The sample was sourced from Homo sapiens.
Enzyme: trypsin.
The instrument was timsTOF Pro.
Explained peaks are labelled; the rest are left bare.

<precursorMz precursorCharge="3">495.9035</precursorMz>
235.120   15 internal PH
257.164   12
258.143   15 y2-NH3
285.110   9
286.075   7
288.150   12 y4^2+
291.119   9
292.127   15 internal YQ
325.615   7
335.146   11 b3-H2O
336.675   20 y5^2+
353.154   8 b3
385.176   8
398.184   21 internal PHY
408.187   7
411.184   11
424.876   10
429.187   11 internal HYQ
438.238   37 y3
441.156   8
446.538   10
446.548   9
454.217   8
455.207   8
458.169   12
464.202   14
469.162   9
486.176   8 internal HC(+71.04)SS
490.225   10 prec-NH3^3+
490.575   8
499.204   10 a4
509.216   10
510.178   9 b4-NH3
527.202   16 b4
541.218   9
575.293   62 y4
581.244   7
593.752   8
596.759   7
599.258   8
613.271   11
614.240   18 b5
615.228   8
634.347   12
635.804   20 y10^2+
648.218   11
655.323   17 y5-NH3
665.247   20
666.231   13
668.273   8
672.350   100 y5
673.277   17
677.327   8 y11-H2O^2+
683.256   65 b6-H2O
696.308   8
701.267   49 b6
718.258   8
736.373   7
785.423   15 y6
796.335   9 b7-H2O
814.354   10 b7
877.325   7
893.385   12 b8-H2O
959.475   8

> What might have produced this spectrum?
NTHC(+71.04)SSLPHYQK
Reliability: confident, 99%